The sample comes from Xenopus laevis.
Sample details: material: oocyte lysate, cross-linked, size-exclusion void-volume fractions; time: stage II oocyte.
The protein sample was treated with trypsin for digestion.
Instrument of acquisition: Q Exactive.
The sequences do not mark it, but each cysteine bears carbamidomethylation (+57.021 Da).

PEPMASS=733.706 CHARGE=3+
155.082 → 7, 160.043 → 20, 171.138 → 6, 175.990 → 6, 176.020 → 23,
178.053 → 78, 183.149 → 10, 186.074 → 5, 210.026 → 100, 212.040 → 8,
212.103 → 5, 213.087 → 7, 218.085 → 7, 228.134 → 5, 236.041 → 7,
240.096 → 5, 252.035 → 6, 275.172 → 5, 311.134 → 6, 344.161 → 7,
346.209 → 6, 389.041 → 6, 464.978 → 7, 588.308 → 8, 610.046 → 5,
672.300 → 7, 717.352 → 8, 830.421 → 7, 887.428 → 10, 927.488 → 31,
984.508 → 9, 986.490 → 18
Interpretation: KSPM(+15.99)VEQAVQTGPLENQAQK
ID confidence: 0.90
Alternative assignments: n/a
Chemical formula: C92H155N27O33S; Calculated mass: 2198.1001 Da; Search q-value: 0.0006; Neutral mass: 2198.096 Da; Stretches of unproven order: K1-A8, Q10-T11, P13-L14, N16-Q17, Q19-K20
Fragment ions: 275.172 y2; 346.209 y3; 588.308 y5; 717.352 y6; 927.488 y8; 984.508 y9; 887.428 b8; 986.490 b9; 344.161 int(PM(+15.99)V); 672.300 int(PM(+15.99)VEQA)